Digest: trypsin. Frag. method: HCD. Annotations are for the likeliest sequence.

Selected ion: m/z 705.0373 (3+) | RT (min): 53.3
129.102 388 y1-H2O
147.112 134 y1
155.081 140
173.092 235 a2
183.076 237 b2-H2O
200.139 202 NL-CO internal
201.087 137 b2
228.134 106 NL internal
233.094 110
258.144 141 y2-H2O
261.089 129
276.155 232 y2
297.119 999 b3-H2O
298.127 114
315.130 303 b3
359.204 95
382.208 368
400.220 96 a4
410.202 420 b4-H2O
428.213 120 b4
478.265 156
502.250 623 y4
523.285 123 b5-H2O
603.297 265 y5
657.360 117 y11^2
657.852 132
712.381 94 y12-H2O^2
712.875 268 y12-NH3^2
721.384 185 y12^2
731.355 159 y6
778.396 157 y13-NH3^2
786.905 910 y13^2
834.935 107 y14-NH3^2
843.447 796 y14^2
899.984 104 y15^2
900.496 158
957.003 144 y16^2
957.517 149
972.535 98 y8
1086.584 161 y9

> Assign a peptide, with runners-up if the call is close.
EANLLMQNLNKLQTPEEK (prob. 99%)

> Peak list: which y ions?
y1, y2, y4, y5, y6, y8, y9, y11, y12, y13, y14, y15 and y16.

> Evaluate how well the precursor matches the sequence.
m/z (calc) = 705.0368; error = +0.7 ppm.